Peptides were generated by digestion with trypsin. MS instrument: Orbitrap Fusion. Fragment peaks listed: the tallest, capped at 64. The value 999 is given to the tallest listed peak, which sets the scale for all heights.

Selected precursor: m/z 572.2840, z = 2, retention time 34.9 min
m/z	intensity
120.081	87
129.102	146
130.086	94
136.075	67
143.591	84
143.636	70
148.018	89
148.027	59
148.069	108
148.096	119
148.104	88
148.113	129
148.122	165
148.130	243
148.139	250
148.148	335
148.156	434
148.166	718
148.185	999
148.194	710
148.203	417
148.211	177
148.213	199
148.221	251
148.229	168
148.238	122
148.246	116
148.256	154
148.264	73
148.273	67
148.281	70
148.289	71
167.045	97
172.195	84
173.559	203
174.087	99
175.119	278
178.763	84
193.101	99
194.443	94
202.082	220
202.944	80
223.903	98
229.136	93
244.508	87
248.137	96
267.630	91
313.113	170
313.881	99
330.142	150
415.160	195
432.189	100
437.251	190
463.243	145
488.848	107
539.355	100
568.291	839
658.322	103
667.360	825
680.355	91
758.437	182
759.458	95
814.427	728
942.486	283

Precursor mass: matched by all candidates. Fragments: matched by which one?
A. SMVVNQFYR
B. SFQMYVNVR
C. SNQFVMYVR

Answer: C
Per candidate, the matched b and y ions number 2 for A, 1 for B and 8 for C.

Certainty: 0.99
Annotated peaks: imm F at 120.08 | imm Y at 136.08 | a2 at 174.09 | y1 at 175.12 | b2 at 202.08 | b3-NH3 at 313.11 | b3 at 330.14 | y3 at 437.25 | y4 at 568.29 | y5 at 667.36 | y6 at 814.43 | y7 at 942.49